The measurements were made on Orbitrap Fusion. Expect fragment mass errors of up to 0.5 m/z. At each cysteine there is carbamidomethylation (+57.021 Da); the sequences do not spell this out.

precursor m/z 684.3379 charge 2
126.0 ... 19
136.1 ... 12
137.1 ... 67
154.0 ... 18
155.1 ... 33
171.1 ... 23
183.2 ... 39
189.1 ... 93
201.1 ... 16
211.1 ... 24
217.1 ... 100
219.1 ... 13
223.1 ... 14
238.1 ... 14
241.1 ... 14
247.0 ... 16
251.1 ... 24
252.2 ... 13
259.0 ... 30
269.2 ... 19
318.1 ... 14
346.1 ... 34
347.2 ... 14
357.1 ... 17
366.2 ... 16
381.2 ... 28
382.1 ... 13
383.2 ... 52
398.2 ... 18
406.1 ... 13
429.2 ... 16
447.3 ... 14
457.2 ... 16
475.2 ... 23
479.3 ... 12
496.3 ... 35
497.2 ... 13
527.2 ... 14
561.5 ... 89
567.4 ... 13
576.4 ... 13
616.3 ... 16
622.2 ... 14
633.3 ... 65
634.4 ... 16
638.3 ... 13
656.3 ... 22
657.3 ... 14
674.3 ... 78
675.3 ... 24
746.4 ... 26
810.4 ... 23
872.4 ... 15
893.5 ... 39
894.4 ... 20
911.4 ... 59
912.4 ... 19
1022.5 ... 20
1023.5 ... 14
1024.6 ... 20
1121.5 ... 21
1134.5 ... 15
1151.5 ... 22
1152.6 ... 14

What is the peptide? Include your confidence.
SEEEFIHINNK[+8.0142]
Match confidence: high

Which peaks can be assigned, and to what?
137.1,y1-H2O
155.1,y1
189.1,a2
217.1,b2
251.1,y2-H2O
269.2,y2
318.1,a3
346.1,b3
366.2,y3-NH3
383.2,y3
447.3,y7(2+) or a4
457.2,b4-H2O
475.2,b4
479.3,y4-NH3
496.3,y4
497.2,y4 isotope
576.4,y9(2+)
616.3,y5-NH3
622.2,b5
633.3,y5
634.4,y5 isotope
746.4,y6
872.4,b7
893.5,y7
894.4,y7 isotope
1022.5,y8
1023.5,y8 isotope
1151.5,y9
1152.6,y9 isotope

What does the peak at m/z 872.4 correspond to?
That's b7 at m/z 872.4, in other words the first 7 residues (SEEEFIH), charge 1+.

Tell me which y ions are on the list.
y1, y2, y3, y4, y5, y6, y7, y8 and y9.